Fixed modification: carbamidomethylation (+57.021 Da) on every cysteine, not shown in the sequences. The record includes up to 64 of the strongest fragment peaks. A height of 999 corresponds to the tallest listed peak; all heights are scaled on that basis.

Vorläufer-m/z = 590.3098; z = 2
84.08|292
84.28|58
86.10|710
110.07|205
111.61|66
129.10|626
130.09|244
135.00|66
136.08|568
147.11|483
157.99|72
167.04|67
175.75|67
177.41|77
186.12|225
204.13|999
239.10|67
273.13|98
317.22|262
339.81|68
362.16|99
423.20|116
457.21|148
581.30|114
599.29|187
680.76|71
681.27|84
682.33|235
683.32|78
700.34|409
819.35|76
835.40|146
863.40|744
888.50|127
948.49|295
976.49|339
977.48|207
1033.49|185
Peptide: NRADAATYIGK
Reliability: secure, 99%
Other contenders: none in contention
Modified residues: none; Elemental formula: C50H82N16O17; Calculated mass: 1178.6044 Da; Mass error: +0.6 ppm; Explained intensity: 82%; Bonds covered: 6 of 10; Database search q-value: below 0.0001; Protein: GTPase HflX (hflX, A0ABN3Z9Y5); Location: 53-63; Stretches of unproven order: N1-D4
Peak assignments: 204.13 -> y2, 863.40 -> b8, 86.10 -> imm(L/I), 129.10 -> y1-H2O, 136.08 -> imm(Y), 147.11 -> y1, 700.34 -> b7, 976.49 -> b9, 948.49 -> a9, 84.08 -> imm(K-NH3), 317.22 -> y3, 130.09 -> y1-NH3, 682.33 -> b7-H2O, 186.12 -> y2-H2O, 599.29 -> b6, 1033.49 -> b10, 457.21 -> b4, 835.40 -> a8, 423.20 -> b8-H2O(2+), 581.30 -> prec-H2O(2+), 683.32 -> b7-NH3

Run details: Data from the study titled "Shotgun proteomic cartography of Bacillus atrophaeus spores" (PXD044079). Organism: Bacillus atrophaeus ATCC 9372. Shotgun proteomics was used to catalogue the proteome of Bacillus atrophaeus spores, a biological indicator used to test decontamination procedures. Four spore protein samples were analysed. Peptides were generated by digestion with trypsin. The measurements were made on Q Exactive HF.